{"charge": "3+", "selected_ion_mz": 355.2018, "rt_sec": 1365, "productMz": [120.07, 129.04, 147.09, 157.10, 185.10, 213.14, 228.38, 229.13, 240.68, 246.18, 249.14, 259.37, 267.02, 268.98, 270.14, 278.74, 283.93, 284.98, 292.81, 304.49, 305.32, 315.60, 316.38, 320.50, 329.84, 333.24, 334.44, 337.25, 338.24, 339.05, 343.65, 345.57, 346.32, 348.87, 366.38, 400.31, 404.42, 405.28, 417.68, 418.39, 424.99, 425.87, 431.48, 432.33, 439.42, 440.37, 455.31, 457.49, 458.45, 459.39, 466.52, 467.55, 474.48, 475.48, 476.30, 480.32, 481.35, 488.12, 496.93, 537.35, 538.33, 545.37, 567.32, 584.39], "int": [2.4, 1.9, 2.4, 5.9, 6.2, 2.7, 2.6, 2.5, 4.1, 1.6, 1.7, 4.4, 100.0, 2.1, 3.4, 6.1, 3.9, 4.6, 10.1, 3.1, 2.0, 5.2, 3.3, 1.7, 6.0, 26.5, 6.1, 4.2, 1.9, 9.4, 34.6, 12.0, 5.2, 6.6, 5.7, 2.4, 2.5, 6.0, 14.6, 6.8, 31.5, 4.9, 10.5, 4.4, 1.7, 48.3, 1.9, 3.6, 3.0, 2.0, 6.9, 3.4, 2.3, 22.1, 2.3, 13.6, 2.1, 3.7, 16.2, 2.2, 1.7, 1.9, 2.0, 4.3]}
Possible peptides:
1. ALRNEFSVK | very high
Calculated monoisotopic mass: 1062.5822 Da; Error: +1.3 ppm; Explained intensity: 27%; Bond coverage: 6 of 8; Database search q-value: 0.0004; Precursor neutral mass: 1062.584 Da; Order taken from the database: R3-N4, S7-V8
Ions assigned: 147.09 (y1), 333.24 (y3), 480.32 (y4), 440.37 (y7 2+), 496.93 (y8 2+), 185.10 (b2), 455.31 (b4), 584.39 (b5), 292.81 (b5 2+), 431.48 (y7-H2O 2+), 120.07 (imm. F), 481.35 (y4 isotope)

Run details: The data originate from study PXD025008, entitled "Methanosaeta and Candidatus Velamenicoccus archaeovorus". Conditions of this sample: run type: fraction series; organism: Methanosaeta and Candidatus Velamenicoccus archaeovorus (enrichment culture); material: cells; medium: methanogenic medium with limonene as carbon source; fraction: gel slice 10. The proteins were cleaved with trypsin. The measurements used LTQ Orbitrap Velos as the mass spectrometer and CID for fragmentation. The fragment scans are low resolution (about ±0.5 m/z).